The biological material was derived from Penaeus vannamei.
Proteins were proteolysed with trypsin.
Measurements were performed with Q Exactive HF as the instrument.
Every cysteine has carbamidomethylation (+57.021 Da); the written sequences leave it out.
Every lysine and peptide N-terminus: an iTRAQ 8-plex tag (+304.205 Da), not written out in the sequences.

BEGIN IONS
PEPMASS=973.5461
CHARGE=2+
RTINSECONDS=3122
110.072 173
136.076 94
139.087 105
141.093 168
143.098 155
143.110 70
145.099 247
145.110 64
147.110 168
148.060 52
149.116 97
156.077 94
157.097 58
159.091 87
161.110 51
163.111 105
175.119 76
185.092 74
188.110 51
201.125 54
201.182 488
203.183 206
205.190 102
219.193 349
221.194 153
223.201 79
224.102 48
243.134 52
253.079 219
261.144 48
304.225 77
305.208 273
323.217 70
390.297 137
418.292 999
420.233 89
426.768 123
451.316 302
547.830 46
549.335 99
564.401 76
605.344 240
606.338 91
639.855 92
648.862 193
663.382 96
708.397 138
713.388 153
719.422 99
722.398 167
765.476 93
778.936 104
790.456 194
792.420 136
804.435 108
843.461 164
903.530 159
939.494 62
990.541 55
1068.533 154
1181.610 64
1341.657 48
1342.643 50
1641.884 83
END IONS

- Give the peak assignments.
  y1 +K 451.316
y2 +L 564.401
y4 +SN 765.476
b1 +L 418.292
b2 +M 549.335
b3 +N 663.382
b4 +E 792.420
b5 +F 939.494
b6 +E 1068.533
b7 +I 1181.610
a1 390.297

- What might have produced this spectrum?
  1. LMNEFEISNLK (99%)